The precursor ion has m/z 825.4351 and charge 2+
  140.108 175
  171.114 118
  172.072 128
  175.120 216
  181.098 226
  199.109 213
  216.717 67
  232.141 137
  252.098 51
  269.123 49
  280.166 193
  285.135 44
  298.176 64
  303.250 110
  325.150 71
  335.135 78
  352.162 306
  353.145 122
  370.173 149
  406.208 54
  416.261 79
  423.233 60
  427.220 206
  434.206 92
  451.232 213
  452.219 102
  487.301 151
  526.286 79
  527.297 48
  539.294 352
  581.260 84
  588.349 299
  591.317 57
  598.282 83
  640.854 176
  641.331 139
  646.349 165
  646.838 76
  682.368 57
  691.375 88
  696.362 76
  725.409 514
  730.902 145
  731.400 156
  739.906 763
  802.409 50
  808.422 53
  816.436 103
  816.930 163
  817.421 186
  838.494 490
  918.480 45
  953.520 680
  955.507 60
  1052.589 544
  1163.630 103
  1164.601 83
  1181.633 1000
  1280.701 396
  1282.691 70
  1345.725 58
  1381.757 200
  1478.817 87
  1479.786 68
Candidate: GNPTVEVDLHTAK[Propionyl]GR
Estimated confidence: 0.90
Competing matches: none in contention
Elemental formula: C70H116N22O24
Calculated mass: 1648.8533 Da
Error: +1.4 ppm
Intensity explained: 80%
Bonds covered: 13 of 14
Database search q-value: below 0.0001
Fragment ions: 171.114 [internal-PT-CO], 172.072 [b2], 175.120 [y1], 181.098 [internal-PT-H2O], 199.109 [internal-PT], 232.141 [y2], 252.098 [b3-NH3], 269.123 [b3], 280.166 [internal-PTV-H2O], 298.176 [internal-PTV], 352.162 [b4-H2O], 353.145 [b4-NH3], 370.173 [b4], 416.261 [y3], 423.233 [internal-LHTA], 427.220 [internal-PTVE], 451.232 [b5-H2O], 452.219 [b5-NH3], 487.301 [y4], 526.286 [internal-PTVEV], 581.260 [b6-NH3], 588.349 [y5], 591.317 [y10++], 598.282 [b6], 640.854 [y11++], 682.368 [y12-H2O++], 691.375 [y12++], 725.409 [y6], 730.902 [y13-H2O++], 731.400 [y13-H2O++ iso1], 739.906 [y13++], 816.436 [precursor-H2O++], 816.930 [precursor-NH3++], 838.494 [y7], 953.520 [y8], 1052.589 [y9], 1163.630 [y10-H2O], 1164.601 [y10-NH3], 1181.633 [y10], 1280.701 [y11], 1381.757 [y12]

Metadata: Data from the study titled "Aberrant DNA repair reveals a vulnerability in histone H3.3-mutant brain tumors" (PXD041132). Sample from Homo sapiens. The sample: strain: U2OS; material: cells (histone gel bands from total extract). The protease here was trypsin. Recorded with HCD fragmentation (instrument: Q Exactive HF).